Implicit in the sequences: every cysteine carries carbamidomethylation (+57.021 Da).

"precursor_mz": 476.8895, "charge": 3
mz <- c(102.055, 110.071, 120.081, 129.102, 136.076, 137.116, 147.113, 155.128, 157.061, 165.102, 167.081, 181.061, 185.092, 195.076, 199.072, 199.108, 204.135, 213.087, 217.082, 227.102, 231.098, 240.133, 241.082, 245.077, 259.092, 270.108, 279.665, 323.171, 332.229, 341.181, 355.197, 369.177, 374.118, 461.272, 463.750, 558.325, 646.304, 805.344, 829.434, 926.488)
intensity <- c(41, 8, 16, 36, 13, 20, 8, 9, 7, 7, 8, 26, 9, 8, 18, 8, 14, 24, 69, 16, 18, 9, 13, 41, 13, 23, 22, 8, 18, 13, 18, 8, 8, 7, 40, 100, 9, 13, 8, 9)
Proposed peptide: DEEEPDGVPEKGK
Match confidence: 99%
Next best: none found
PTMs: none; Chemical formula: C59H93N15O26; Calculated mass: 1427.6416 Da; Error: +3.5 ppm; Explained intensity: 75%; Cleavages seen: 9 of 12; From protein: PRKC apoptosis WT1 regulator protein (PAWR, Q96IZ0); Order not shown by the fragments: D1-E2, D6-V8
Explained peaks:
  102.055 immonium E
  129.102 y(1)-H2O
  147.113 y(1)
  185.092 int PD-CO
  199.108 int EP-CO
  204.135 y(2)
  213.087 int PD
  217.082 a(2)
  227.102 int EP
  231.098 int EE-CO
  241.082 int EE-H2O
  245.077 b(2)
  259.092 int EE
  270.108 int PDG
  279.665 y(5)^2+
  332.229 y(3)
  355.197 int PEK
  369.177 int PDGV
  374.118 b(3)
  461.272 y(4)
  463.750 y(9)^2+
  558.325 y(5)
  829.434 y(8)
  926.488 y(9)

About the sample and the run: The biological source of the sample is Homo sapiens. Digestion of the proteins employed trypsin. Ions fragmented via HCD.